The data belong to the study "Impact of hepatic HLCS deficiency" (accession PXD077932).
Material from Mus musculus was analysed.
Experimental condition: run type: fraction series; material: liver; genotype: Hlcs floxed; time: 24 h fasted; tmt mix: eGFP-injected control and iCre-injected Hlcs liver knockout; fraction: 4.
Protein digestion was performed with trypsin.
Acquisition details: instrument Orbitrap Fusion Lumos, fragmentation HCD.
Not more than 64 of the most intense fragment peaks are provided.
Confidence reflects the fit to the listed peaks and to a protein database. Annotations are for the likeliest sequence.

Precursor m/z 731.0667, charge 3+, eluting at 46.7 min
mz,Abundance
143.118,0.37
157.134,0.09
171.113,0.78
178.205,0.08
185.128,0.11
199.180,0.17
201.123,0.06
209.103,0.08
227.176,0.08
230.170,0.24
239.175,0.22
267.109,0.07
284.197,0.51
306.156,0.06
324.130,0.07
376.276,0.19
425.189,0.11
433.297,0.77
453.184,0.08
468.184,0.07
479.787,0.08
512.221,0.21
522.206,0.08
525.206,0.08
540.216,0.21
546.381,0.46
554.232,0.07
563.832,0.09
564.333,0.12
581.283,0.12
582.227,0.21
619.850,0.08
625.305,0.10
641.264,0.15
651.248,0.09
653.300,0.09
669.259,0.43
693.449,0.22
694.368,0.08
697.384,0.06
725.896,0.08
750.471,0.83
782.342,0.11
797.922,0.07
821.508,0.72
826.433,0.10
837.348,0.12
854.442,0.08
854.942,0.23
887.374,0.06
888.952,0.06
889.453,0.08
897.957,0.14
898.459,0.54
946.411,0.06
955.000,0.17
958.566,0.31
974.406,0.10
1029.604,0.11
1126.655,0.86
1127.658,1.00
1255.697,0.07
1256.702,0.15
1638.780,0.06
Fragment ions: 143.118 a2; 157.134 internal AL-CO; 171.113 b2; 185.128 internal AL; 199.180 internal LL-CO; 201.123 internal LS; 209.103 internal AH; 227.176 internal LL; 230.170 cleaved tag; 267.109 internal HE; 284.197 b3; 306.156 internal PAH; 324.130 internal GHE; 376.276 y1; 433.297 y2; 479.787 y7(2+); 546.381 y3; 563.832 y9(2+); 564.333 y9(2+) 13C; 581.283 internal PAHAGF; 693.449 y4; 750.471 y5; 821.508 y6; 854.442 y16(2+); 888.952 y17-H2O(2+); 889.453 y17-H2O(2+) 13C; 897.957 y17(2+); 958.566 y7; 1029.604 y8; 1126.655 y9; 1127.658 y9 13C; 1255.697 y10
Top candidate: VALLSGGGSGHEPAHAGFIGK[TMT6plex] (firm)
Monoisotopic mass: 2190.1748 Da
Error: +1.6 ppm
Explained intensity: 67%
Backbone bonds with an ion: 14 of 20
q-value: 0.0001
Taxon: Mus musculus
Measured neutral mass: 2190.178 Da
Order not shown by the fragments: V1-A2, G6-H11